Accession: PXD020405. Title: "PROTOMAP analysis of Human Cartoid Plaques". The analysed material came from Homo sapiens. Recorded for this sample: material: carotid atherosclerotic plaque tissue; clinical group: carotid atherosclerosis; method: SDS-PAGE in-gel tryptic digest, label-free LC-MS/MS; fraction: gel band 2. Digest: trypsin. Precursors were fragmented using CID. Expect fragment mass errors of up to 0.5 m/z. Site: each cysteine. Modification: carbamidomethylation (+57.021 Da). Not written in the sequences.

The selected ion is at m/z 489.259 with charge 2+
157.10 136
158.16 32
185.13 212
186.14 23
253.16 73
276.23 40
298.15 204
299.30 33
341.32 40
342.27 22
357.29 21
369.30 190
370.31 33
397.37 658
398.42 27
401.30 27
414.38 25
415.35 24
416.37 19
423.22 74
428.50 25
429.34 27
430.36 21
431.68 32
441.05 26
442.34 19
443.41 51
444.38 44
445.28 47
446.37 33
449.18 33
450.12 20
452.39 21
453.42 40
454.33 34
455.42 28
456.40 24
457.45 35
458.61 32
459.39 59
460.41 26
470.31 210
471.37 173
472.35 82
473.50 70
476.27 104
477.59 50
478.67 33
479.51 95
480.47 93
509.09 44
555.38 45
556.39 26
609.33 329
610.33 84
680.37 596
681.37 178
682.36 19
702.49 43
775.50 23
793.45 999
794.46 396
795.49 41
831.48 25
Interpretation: AIIAWM[+15.9949]EK
Match confidence: 99%
Monoisotopic mass: 976.5052 Da
Share of listed intensity explained: 67%
Bond coverage: 6 of 7
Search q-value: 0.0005
Protein: Adipocyte enhancer-binding protein 1 (AEBP1, Q8IUX7)
Residues: 746-753
Taxon: Homo sapiens
Precursor neutral mass: 976.503 Da
Order not shown by the fragments: A1-I2
Peak identities: 157.10 a2, 185.13 b2, 276.23 y2, 298.15 b3, 369.30 b4, 370.31 b4 isotope, 397.37 y6^2, 423.22 y3, 555.38 b5, 609.33 y4, 610.33 y4 isotope, 680.37 y5, 681.37 y5 isotope, 702.49 b6, 775.50 y6-H2O, 793.45 y6, 794.46 y6 isotope, 831.48 b7